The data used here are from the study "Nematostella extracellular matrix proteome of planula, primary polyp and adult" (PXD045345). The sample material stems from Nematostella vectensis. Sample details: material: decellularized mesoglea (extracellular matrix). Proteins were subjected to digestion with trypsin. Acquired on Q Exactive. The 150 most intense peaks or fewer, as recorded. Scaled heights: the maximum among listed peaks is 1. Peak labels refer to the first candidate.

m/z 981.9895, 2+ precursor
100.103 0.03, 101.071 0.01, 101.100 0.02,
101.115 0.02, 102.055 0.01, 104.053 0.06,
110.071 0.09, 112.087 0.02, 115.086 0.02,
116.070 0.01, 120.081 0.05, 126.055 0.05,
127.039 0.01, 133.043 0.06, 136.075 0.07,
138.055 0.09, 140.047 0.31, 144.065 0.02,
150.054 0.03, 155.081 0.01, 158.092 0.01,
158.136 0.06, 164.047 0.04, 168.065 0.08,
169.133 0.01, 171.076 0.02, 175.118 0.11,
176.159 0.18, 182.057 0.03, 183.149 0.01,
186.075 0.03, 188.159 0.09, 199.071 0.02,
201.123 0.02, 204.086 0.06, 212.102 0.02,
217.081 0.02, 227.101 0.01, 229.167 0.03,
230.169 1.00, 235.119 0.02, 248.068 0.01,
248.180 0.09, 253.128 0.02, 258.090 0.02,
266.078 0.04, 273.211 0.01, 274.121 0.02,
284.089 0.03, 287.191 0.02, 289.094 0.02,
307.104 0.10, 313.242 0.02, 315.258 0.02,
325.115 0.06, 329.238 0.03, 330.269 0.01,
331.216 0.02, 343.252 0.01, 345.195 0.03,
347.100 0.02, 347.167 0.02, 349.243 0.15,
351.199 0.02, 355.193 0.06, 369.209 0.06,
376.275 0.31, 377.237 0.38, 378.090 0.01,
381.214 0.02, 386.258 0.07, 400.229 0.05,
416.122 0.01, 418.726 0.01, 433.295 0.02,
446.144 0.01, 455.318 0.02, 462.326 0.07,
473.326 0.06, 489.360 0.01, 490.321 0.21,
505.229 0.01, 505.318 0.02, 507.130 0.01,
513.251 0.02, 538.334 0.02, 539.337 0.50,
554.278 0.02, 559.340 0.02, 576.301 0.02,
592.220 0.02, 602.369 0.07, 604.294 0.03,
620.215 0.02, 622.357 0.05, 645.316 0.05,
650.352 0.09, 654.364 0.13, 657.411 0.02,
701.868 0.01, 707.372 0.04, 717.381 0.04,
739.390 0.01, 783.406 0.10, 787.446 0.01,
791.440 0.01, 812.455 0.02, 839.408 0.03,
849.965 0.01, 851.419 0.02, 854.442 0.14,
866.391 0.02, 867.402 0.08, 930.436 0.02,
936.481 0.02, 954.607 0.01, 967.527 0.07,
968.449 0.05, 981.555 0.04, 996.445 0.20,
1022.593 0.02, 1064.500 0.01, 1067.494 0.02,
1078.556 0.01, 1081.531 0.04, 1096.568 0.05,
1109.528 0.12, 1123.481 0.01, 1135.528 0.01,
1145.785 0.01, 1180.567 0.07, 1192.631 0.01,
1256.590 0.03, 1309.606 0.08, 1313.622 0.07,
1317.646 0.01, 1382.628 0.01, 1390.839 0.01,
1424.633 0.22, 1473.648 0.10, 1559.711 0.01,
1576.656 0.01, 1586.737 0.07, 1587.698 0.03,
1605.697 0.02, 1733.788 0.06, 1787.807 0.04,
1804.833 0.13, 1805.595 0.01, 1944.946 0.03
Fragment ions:
376.275 y1 +K[+229.1629]
539.337 y2 +Y
654.364 y3 +D
783.406 y4 +E
854.442 y5 +A
967.527 y6 +I
1096.568 y7 +E
1256.590 y8 +C[+57.0215]
1313.622 y9 +G
1473.648 y10 +C[+57.0215]
1586.737 y11 +I
377.237 b1 +[+229.1629]-F
490.321 b2 +I
650.352 b3 +C[+57.0215]
707.372 b4 +G
867.402 b5 +C[+57.0215]
996.445 b6 +E
1109.528 b7 +I
1180.567 b8 +A
1309.606 b9 +E
1424.633 b10 +D
1587.698 b11 +Y
1078.556 y7-18
349.243 a1
462.326 a2
622.357 a3
839.408 a5
968.449 a6
1081.531 a7
1559.711 a11
274.121 internal-IC[+57.0215]
347.100 internal-GC[+57.0215]E
378.090 internal-C[+57.0215]GC[+57.0215]
507.130 internal-C[+57.0215]GC[+57.0215]E
102.055 imm(E)
120.081 imm(F)
133.043 imm(C(cam))
136.075 imm(Y)
230.169 tag ion
Putative peptide: [+229.1629]-FIC[+57.0215]GC[+57.0215]EIAEDYK[+229.1629] 99%
PTMs: a TMT 6/10/11-plex tag on the N-terminus, carbamidomethylation on C3, carbamidomethylation on C5 and a TMT 6/10/11-plex tag on K12 | Molecular formula: C81[13C]8H137N17[15N]2O26S2 | Explained intensity: 56% | Bonds covered: 11 of 11 | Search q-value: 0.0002 | From protein: Dynamin-type G domain-containing protein (NEMVEDRAFT_v1g101013, A7S1L1) | Neutral mass: 1961.964 Da | Stretches of unproven order: none